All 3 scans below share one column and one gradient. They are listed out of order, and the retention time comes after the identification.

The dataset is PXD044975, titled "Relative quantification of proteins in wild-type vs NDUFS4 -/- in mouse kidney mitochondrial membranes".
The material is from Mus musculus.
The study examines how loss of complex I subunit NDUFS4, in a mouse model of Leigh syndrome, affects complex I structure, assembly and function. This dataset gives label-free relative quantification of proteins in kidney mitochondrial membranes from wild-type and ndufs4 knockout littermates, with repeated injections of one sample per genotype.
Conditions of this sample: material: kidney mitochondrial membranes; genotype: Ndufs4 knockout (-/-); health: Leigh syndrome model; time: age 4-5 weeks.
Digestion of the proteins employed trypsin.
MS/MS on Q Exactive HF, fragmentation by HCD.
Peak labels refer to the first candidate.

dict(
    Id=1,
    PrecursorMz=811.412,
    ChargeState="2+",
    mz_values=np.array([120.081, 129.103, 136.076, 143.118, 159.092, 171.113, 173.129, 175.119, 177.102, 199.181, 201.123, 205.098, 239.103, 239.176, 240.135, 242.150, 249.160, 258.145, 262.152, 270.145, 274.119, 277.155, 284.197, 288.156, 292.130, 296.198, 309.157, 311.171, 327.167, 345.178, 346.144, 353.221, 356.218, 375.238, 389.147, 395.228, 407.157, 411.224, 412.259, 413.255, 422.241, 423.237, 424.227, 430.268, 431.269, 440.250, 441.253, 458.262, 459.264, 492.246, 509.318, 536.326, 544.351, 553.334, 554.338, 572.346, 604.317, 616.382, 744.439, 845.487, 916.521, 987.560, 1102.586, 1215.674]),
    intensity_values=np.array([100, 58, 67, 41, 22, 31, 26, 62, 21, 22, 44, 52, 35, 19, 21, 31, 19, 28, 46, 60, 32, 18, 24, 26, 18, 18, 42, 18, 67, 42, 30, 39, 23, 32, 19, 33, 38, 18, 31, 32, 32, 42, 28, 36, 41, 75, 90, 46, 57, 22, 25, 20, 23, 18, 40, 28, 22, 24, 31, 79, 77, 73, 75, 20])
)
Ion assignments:
- 120.08: imm(F)
- 175.12: y1+
- 177.10: a2+
- 205.10: b2+
- 262.15: y2+
- 274.12: b3-H2O+
- 292.13: b3+
- 375.24: y3+
- 389.15: b4-H2O+
- 407.16: b4+
- 616.38: y5+
- 744.44: y6+
- 845.49: y7+
- 916.52: y8+
- 987.56: y9+
- 1102.59: y10+
- 1215.67: y11+
Candidate sequences:
* FGSDLDAATQQLLSR (0.99)
Recorded at 49.1 min

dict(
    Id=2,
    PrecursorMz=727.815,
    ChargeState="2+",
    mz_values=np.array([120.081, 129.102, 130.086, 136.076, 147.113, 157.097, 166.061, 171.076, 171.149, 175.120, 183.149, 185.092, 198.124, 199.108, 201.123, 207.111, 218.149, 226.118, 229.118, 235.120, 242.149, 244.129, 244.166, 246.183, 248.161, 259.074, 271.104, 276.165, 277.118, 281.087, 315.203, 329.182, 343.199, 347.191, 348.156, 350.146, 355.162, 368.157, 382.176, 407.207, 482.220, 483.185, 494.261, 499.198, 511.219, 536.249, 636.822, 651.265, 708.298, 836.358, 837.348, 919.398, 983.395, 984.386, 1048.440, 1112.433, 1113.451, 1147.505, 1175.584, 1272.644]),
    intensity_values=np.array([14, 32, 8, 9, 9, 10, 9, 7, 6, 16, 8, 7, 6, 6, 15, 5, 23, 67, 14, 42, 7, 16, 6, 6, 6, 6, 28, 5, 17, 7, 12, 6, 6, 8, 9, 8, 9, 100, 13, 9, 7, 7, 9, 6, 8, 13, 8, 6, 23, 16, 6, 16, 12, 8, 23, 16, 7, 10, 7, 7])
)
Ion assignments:
- 175.12: y1+
- 226.12: b3-H2O+
- 244.13: b3+
- 276.17: y2+
- 315.20: a4+
- 343.20: b4+
- 407.21: y3+
- 536.25: y4+
- 708.30: y6+
- 836.36: y7+
- 919.40: y8-CH4SO+
- 983.40: y8+
- 1048.44: b10+
- 1112.43: y9+
- 1147.51: y10-CH4SO+
Candidate sequences:
* GSVVEM(ox)QGDEMTR (0.99)
Recorded at 22.0 min

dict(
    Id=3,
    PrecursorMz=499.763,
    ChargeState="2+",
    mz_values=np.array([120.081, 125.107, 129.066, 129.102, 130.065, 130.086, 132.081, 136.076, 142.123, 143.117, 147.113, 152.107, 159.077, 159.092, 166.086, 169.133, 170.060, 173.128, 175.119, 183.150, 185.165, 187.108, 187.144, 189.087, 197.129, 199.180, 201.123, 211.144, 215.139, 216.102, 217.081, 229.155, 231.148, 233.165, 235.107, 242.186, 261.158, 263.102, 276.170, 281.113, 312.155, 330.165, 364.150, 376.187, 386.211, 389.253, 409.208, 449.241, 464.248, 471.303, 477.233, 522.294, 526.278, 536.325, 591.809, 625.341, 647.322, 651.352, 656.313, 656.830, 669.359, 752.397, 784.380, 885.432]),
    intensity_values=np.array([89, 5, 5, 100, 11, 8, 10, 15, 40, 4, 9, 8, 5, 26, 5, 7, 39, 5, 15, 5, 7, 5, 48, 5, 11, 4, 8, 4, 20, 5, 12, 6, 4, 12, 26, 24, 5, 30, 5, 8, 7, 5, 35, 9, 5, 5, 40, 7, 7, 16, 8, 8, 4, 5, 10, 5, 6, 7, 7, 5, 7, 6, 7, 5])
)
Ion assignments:
- 120.08: imm(F)
- 187.14: a2+
- 197.13: b2-H2O+
- 215.14: b2+
- 263.10: y2-H2O+
- 281.11: y2+
- 312.16: b3-H2O+
- 330.17: b3+
- 364.15: internal TDF
- 376.19: internal DFI
- 389.25: internal FIK
- 409.21: y3+
- 449.24: a4+
- 477.23: b4+
- 522.29: y4+
- 536.33: internal FIKF
- 651.35: y5-H2O+
- 669.36: y5+
- 784.38: y6+
- 885.43: y7+
Candidate sequences:
* ITDFIKFD (0.99)
Recorded at 45.1 min